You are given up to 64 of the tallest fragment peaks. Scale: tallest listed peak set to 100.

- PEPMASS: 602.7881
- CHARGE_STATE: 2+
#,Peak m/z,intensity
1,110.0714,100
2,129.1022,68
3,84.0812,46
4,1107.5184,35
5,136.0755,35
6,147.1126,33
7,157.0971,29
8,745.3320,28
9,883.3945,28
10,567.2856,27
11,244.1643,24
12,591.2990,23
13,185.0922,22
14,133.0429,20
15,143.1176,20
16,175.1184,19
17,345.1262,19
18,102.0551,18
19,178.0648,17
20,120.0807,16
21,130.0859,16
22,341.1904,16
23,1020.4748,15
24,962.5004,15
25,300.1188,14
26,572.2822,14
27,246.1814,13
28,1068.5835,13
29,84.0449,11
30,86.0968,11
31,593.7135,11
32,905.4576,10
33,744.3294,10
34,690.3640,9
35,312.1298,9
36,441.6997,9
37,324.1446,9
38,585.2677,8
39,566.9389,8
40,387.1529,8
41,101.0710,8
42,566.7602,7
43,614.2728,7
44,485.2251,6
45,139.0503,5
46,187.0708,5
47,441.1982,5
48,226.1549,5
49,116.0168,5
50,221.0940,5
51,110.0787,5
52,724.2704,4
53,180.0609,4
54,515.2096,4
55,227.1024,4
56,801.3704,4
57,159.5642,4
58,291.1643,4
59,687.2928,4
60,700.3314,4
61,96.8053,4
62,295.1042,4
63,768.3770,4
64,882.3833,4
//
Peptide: PSDSQVSEEVK
Confidence: very high
Next best: nothing close
PTMs: none; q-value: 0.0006; Protein match: Secretogranin-1 (CHGB, P05060); Organism: Homo sapiens; Residues whose order the peaks leave open: S7-E9
Marked peaks: 147.1126 -> y1+; 246.1814 -> y2+; 591.2990 -> y5+; 690.3640 -> y6+; 905.4576 -> y8+; 1020.4748 -> y9+; 1107.5184 -> y10+; 185.0922 -> b2+; 300.1188 -> b3+; 387.1529 -> b4+; 515.2096 -> b5+; 614.2728 -> b6+; 129.1022 -> y1-H2O+; 130.0859 -> y1-NH3+; 157.0971 -> a2+; 84.0449 -> immonium E-H2O; 84.0812 -> immonium K-NH3; 101.0710 -> immonium Q; 102.0551 -> immonium E

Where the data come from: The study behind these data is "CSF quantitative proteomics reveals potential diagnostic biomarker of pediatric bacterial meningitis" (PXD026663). The material is from Homo sapiens. Sample details: material: cerebrospinal fluid. Cleaved with trypsin. The instrument was Q Exactive. The software merged each recognised isotope cluster into one peak at charge 1.